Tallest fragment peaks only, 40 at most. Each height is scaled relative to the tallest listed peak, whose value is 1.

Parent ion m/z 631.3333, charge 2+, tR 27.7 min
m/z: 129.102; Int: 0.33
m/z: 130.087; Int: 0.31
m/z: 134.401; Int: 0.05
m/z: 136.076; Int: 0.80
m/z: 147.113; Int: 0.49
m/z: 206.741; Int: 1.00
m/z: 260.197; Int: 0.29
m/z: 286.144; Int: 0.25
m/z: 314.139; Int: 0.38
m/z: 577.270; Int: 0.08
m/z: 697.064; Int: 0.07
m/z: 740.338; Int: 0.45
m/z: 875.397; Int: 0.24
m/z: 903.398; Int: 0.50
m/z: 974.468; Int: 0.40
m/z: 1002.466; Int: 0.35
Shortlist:
#1 RGEYAYYVIK (confidence 99%)
Elemental formula: C60H88N14O16
Monoisotopic mass: 1260.6503 Da
Error: +1.4 ppm
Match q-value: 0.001
Protein's organism: Pyrococcus furiosus
Neutral mass: 1260.652 Da
Order taken from the database: R1-A5
Labelled peaks:
m/z: 129.102; Int: 0.33 y1-H2O
m/z: 130.087; Int: 0.31 y1-NH3
m/z: 134.401; Int: 0.05 ?
m/z: 136.076; Int: 0.80 imm(Y)
m/z: 147.113; Int: 0.49 y1
m/z: 206.741; Int: 1.00 ?
m/z: 260.197; Int: 0.29 y2
m/z: 286.144; Int: 0.25 ?
m/z: 314.139; Int: 0.38 ?
m/z: 577.270; Int: 0.08 b5
m/z: 697.064; Int: 0.07 ?
m/z: 740.338; Int: 0.45 b6
m/z: 875.397; Int: 0.24 a7
m/z: 903.398; Int: 0.50 b7
m/z: 974.468; Int: 0.40 a8
m/z: 1002.466; Int: 0.35 b8

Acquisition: Sample species: Pyrococcus furiosus. Experimental condition: strain: HisOnly; material: His-tag affinity eluate from cell lysate; genotype: plasmid expressing 6xHis-tag only; treatment: pulldown bait: His-tag only (control); time: 12 hours growth; medium: half-strength SME with yeast extract, peptone, pyruvate; setting: 95 °C, anaerobic. Digestion: trypsin. The spectra were recorded on Q Exactive HF.